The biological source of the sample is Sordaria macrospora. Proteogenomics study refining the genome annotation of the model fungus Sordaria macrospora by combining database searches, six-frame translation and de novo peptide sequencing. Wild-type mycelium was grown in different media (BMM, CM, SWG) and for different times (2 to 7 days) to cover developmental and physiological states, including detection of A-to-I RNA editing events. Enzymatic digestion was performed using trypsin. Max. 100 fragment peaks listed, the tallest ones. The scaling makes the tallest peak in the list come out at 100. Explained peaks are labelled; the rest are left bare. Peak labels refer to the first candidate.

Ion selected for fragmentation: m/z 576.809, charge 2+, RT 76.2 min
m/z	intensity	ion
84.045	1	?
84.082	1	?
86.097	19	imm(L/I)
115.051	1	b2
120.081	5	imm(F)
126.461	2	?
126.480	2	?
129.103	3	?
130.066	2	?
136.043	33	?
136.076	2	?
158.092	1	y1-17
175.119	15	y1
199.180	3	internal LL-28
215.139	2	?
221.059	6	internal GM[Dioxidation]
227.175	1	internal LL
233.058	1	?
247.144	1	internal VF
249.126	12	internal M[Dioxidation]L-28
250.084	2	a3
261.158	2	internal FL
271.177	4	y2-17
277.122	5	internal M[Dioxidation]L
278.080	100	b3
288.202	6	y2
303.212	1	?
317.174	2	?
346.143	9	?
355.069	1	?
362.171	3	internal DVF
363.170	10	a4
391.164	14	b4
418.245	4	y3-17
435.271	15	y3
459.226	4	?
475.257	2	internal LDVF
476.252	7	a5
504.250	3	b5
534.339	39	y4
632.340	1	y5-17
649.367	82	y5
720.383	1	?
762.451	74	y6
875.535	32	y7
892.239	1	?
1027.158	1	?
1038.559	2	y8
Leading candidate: GGM[Dioxidation]LLDVFLR
Confidence: 0.90
Order not shown by the fragments: none